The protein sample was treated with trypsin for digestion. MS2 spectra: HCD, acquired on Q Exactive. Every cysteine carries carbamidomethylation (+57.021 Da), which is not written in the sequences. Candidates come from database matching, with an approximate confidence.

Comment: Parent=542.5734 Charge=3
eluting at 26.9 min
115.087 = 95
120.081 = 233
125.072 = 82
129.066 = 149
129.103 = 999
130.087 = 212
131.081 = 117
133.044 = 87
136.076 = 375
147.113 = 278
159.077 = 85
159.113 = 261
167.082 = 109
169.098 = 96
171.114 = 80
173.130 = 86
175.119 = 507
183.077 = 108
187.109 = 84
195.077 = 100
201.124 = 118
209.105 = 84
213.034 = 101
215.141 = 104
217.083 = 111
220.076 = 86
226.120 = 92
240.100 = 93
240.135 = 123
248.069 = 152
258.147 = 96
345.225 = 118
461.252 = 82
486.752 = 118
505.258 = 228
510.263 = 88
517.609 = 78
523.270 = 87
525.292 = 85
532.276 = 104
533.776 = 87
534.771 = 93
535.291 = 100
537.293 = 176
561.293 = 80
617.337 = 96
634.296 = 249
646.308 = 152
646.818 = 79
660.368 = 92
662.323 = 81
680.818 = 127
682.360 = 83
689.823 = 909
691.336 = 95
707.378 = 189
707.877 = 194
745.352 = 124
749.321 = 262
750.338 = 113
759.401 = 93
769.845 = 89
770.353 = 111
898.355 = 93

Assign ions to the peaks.
175.119 y1 +R
345.225 y3 +GL
505.258 y4 +C
634.296 y5 +E
749.321 y6 +D
646.308 y11^2+
689.823 y12^2+ +S
769.845 y13^2+ +C
248.069 b2 +SC
680.818 y12-18^2+
220.076 a2
133.044 imm C(cam)
770.353 y13^2+ isotope

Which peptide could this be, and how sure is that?
SCSGRDTLDECGLR
Confidence in the match: 99%

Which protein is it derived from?
DmX-like protein 2 (DMXL2, Q8TDJ6, Homo sapiens), residues 1555 to 1568.

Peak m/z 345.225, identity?
m/z 345.225: y3, the last 3 residues (GLR), charge 1+.